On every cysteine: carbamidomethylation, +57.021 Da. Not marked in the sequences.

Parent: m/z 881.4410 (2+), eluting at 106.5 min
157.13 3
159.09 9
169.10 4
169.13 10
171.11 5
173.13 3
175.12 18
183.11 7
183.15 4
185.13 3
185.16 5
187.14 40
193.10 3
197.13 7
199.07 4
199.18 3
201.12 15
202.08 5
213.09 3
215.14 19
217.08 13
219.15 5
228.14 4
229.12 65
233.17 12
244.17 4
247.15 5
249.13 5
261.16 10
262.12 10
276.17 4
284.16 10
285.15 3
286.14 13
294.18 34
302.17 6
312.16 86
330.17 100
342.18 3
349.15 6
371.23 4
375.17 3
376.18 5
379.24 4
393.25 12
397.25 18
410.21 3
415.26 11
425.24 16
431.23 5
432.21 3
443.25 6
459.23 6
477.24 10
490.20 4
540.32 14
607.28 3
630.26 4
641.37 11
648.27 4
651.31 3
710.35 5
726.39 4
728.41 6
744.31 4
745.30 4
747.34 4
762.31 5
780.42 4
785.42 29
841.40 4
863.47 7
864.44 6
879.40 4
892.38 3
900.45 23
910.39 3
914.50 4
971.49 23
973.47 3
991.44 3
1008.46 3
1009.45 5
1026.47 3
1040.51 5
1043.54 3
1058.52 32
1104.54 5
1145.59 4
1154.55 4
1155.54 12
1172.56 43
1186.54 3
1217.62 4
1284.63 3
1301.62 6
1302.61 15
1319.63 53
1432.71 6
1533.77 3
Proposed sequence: IDTIFNSADGSTFVFK - 0.99
PTMs: none
Mass error: +3.0 ppm
Matched intensity: 73%
Bond coverage: 12 of 15
From protein: Peptidase metallopeptidase domain-containing protein (100144547, A0A8R2G916)
Residues: 345-360
Stretches of unproven order: I1-D2, G10-S11, F15-K16
Fragment matches: int TI-CO 187.14; int TI-H2O 197.13; int DT-H2O 199.07; a2+ 201.12; int NS 202.08; int TI 215.14; int DT 217.08; int FV-CO 219.15; b2+ 229.12; int IF-CO 233.17; int FV 247.15; int TF 249.13; int IF 261.16; int FN 262.12; y2-H2O+ 276.17; y2+ 294.18; a3+ 302.17; b3-H2O+ 312.16; b3+ 330.17; int FNS 349.15; y3+ 393.25; a4+ 415.26; b4-H2O+ 425.24; b4+ 443.25; y9-H2O++ 477.24; y4+ 540.32; y5+ 641.37; y12-H2O++ 651.31; y7+ 785.42; y8+ 900.45; y9+ 971.49; y10-H2O+ 1040.51; y10+ 1058.52; y11-H2O+ 1154.55; y11-NH3+ 1155.54; y11+ 1172.56; y12-H2O+ 1301.62; y12-NH3+ 1302.61; y12+ 1319.63; y13+ 1432.71; y14+ 1533.77

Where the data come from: The origin of the sample is Bombyx mori. Developmental time course of the silkworm Bombyx mori covering egg, larval, pupal and adult stages, profiled by paired proteomics and 3' RNA-seq from the same whole-animal samples. Five pooled replicates per timepoint were measured by label-free single-shot proteomics to characterise stage-specific protein dynamics and compare them with transcripts and with Drosophila melanogaster. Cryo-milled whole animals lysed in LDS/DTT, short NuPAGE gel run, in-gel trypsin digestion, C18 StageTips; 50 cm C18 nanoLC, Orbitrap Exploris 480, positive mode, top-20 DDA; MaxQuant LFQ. The sample: material: whole animal; time: pupa, day 3 post-pupation; stage: pupa. Proteins were digested with trypsin. MS2 spectra: HCD, acquired on Orbitrap Exploris 480.